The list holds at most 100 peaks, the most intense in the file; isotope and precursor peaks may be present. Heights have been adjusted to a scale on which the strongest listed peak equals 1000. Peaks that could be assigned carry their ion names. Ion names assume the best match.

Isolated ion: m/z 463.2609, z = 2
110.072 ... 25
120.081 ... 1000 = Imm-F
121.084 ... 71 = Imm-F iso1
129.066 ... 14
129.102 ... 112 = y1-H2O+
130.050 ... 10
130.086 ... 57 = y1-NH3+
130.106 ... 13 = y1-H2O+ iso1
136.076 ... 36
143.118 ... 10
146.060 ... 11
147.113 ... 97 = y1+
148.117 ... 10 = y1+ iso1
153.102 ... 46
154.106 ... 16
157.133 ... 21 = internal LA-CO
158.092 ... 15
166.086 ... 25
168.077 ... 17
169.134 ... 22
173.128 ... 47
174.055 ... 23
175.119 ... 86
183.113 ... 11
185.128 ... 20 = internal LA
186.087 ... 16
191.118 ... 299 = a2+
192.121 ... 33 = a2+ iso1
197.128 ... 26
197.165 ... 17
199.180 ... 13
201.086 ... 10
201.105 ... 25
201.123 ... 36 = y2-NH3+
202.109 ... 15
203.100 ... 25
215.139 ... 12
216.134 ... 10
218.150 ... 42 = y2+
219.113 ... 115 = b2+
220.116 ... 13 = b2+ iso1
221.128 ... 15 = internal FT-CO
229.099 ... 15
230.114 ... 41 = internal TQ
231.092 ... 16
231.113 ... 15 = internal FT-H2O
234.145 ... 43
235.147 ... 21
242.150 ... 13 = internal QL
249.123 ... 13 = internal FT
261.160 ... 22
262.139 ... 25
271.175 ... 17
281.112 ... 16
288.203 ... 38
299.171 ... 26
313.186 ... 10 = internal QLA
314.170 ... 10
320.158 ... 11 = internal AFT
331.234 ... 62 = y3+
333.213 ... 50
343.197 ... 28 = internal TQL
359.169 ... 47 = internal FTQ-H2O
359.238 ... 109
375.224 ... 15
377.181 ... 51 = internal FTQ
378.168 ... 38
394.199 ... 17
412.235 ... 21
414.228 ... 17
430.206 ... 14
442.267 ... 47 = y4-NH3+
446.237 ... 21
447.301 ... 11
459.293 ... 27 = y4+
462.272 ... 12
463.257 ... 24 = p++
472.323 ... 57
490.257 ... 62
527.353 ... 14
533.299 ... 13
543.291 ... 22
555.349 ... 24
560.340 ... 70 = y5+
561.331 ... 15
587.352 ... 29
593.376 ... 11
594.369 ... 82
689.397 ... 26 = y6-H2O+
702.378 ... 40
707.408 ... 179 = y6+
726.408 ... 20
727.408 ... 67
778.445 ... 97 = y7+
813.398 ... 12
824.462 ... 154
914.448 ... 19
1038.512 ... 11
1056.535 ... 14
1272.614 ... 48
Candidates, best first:
#1 FAFTQLAK	99%
Mods: none
Chemical formula: C45H68N10O11
Monoisotopic mass: 924.5069 Da
Precursor mass error: +0.4 ppm
Intensity explained: 59%
Cleavages seen: 7 of 7
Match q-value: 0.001

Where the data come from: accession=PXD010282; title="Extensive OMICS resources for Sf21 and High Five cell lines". The study covers Spodoptera frugiperda and Trichoplusia ni. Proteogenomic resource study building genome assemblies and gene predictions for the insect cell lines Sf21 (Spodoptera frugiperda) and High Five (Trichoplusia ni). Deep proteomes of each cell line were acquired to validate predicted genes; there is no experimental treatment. Recorded for this sample: strain: Sf21; material: cells; extract: tryptic peptides, high pH reversed-phase prefractionated; method: MaxQuant Andromeda peak list, HCD FTMS. The peptides come from proteins digested with trypsin. Peaks come from MaxQuant's processed lists, in which most multiply charged fragments are given as 1+.